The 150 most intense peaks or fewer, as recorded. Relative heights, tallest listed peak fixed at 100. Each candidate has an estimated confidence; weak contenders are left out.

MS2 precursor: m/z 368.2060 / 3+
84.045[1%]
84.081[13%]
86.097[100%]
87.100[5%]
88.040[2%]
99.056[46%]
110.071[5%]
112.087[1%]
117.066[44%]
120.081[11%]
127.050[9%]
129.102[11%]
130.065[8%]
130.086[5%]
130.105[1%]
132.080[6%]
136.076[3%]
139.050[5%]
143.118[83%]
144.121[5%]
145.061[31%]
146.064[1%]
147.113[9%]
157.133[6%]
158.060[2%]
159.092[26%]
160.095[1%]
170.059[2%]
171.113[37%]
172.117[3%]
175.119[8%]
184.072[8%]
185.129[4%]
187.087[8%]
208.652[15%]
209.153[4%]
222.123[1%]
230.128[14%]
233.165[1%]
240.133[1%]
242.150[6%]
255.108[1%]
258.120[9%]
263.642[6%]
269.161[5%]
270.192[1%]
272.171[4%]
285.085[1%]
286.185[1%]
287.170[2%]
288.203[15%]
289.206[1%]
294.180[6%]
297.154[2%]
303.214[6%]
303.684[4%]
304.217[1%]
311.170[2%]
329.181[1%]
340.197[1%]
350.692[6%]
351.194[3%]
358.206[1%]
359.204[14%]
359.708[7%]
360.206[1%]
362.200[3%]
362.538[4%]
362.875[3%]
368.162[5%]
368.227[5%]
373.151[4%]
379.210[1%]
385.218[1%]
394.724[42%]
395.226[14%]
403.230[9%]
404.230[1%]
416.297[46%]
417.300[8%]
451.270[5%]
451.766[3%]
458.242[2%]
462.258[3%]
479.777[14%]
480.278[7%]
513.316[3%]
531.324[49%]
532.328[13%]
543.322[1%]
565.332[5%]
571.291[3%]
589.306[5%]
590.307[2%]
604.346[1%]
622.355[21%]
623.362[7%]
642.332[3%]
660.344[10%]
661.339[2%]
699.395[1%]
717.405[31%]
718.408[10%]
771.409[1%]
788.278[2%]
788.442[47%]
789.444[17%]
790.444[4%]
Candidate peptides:
1. GSGIAWDLRK	0.99
Formula: C49H79N15O14
Matched intensity: 75%
Backbone bonds with an ion: 8 of 9
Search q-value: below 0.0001
Order not fixed by the main ion series: G1-S2
Annotation: {"84.081": "immonium K-NH3", "86.097": "immonium L/I", "87.100": "immonium L/I M+1", "88.040": "immonium D", "112.087": "immonium R-NH3", "117.066": "a2", "127.050": "b2-H2O", "129.102": "y1-H2O", "130.086": "y1-NH3", "130.105": "y1-H2O M+1", "143.118": "int(GI-CO)", "144.121": "int(GI-CO) M+1", "145.061": "b2", "146.064": "b2 M+1", "147.113": "y1", "157.133": "int(IA-CO)", "159.092": "immonium W", "160.095": "immonium W M+1", "171.113": "int(GI)", "172.117": "int(GI) M+1", "184.072": "b3-H2O", "185.129": "int(IA)", "208.652": "y3(2+)", "209.153": "y3(2+) M+1", "242.150": "int(GIA)", "270.192": "int(LR)", "286.185": "y2-NH3", "297.154": "b4-H2O", "303.214": "y2", "304.217": "y2 M+1", "329.181": "int(SGIA)", "350.692": "y5-NH3(2+)", "351.194": "y5-NH3(2+) M+1", "359.204": "y5(2+)", "359.708": "y5(2+) M+1", "360.206": "y5(2+) M+2", "362.200": "precursor-H2O(3+)", "362.538": "precursor-H2O(3+) M+1", "362.875": "precursor-H2O(3+) M+2", "373.151": "int(AWD)", "385.218": "int(DLR)", "394.724": "y6(2+)", "395.226": "y6(2+) M+1", "416.297": "y3", "417.300": "y3 M+1", "451.270": "y7(2+)", "479.777": "y8(2+)", "480.278": "y8(2+) M+1", "513.316": "y4-H2O", "531.324": "y4", "532.328": "y4 M+1", "699.395": "y5-H2O", "717.405": "y5", "718.408": "y5 M+1", "771.409": "y6-NH3", "788.442": "y6", "789.444": "y6 M+1", "790.444": "y6 M+2"}

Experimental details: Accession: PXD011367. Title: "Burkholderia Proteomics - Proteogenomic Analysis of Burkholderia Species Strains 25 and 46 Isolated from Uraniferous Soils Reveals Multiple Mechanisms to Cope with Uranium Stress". Biological source: Burkholderia sp. H5.7(2011). Sample conditions: strain: SRS-46; genome: SAMN08567954; material: cells; treatment: uranyl nitrate; dose: 1000 µM uranium; time: 1 day; medium: 4 M medium with 0.04% yeast extract. The protein sample was treated with trypsin for digestion. Acquisition instrument: Q Exactive.